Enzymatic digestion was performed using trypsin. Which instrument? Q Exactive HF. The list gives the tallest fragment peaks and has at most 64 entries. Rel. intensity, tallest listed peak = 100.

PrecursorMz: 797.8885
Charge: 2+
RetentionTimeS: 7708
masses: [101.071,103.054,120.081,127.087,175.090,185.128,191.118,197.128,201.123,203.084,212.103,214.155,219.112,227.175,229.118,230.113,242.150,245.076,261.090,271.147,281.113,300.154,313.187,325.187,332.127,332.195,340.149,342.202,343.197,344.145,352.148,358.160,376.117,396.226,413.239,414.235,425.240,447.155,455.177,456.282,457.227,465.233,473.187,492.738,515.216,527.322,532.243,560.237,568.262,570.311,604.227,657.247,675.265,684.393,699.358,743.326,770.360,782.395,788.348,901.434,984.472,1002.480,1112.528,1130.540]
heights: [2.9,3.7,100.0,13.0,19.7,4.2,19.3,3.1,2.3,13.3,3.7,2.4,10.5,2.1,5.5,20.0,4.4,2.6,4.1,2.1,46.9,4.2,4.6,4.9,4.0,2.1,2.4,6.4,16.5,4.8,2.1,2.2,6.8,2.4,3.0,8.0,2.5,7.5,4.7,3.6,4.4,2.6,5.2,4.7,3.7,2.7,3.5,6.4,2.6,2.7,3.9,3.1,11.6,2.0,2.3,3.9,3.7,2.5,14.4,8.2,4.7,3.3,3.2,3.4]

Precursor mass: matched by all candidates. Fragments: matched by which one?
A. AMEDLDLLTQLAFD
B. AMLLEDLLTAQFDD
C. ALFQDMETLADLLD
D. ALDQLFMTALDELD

Option A: AMEDLDLLTQLAFD. Tally of matched b and y ions: 12 for A, 1 for B, 2 for C and 2 for D.

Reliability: 99%
Fragment annotation: 281.113 -> y2, 352.148 -> y3, 465.233 -> y4, 203.084 -> b2, 332.127 -> b3, 447.155 -> b4, 560.237 -> b5, 675.265 -> b6, 788.348 -> b7, 901.434 -> b8, 1002.480 -> b9, 1130.540 -> b10, 984.472 -> b9-18, 1112.528 -> b10-18, 175.090 -> a2, 532.243 -> a5, 185.128 -> internal LA, 191.118 -> internal AF-28, 201.123 -> internal DL-28, 212.103 -> internal TQ-18, 214.155 -> internal QL-28, 219.112 -> internal AF, 227.175 -> internal LL, 229.118 -> internal DL, 230.113 -> internal TQ, 242.150 -> internal QL, 245.076 -> internal ED, 261.090 -> internal ME, 313.187 -> internal QLA, 325.187 -> internal LTQ-18, 332.195 -> internal LAF, 340.149 -> internal EDL-18, 342.202 -> internal LDL, 343.197 -> internal LTQ, 344.145 -> internal DLD, 358.160 -> internal EDL, 376.117 -> internal MED, 414.235 -> internal TQLA, 456.282 -> internal LLTQ, 457.227 -> internal DLDL, 473.187 -> internal EDLD, 101.071 -> immonium Q, 120.081 -> immonium F